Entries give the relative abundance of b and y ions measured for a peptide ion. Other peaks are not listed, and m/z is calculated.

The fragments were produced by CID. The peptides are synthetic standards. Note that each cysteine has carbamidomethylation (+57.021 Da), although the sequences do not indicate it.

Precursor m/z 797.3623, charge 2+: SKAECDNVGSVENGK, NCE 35
287.171 4 = b_3
318.177 18 = y_3
395.209 1 = y_8^2
416.214 8 = b_4
447.220 22 = y_4
509.744 1 = y_10^2
546.288 16 = y_5
576.245 7 = b_5
589.759 1 = y_11^2
633.320 19 = y_6
654.280 3 = y_12^2
689.799 6 = y_13^2
690.342 100 = y_7
691.272 73 = b_6
695.799 1 = b_13^2
724.310 3 = b_14^2
753.846 8 = y_14^2
789.410 92 = y_8
805.315 3 = b_7
903.453 56 = y_9
904.383 61 = b_8
961.404 10 = b_9
1018.480 25 = y_10
1048.436 11 = b_10
1147.505 30 = b_11
1178.511 45 = y_11
1276.547 30 = b_12
1307.553 23 = y_12
1378.590 56 = y_13
1390.590 10 = b_13
1447.612 7 = b_14

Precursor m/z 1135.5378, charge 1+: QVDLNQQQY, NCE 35
343.161 7 = b_3
438.198 24 = y_3
456.245 4 = b_4
566.257 22 = y_4
570.288 17 = b_5
680.300 76 = y_5
698.347 41 = b_6
793.384 33 = y_6
826.405 63 = b_7
908.411 46 = y_7
954.464 100 = b_8
1007.479 4 = y_8

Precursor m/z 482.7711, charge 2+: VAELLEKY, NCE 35
171.113 25 = b_2
182.081 75 = y_1
276.655 3 = y_4^2
300.155 17 = b_3
310.176 23 = y_2
392.234 44 = b_7^2
397.718 6 = y_6^2
413.239 27 = b_4
433.237 4 = y_7^2
439.219 45 = y_3
526.324 27 = b_5
552.303 49 = y_4
655.366 49 = b_6
665.387 30 = y_5
783.461 100 = b_7
794.429 68 = y_6
865.467 12 = y_7

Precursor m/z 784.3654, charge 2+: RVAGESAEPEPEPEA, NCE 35
316.150 55 = y_3
513.278 9 = b_5
513.746 2 = b_10^2
542.246 53 = y_5
600.310 3 = b_6
626.794 3 = b_12^2
671.347 18 = b_7
675.320 5 = b_13^2
739.842 41 = b_14^2
768.341 74 = y_7
800.390 98 = b_8
897.442 14 = b_9
968.421 3 = y_9
1026.485 100 = b_10
1055.453 6 = y_10
1123.538 2 = b_11
1241.517 2 = y_12
1252.580 93 = b_12
1312.554 2 = y_13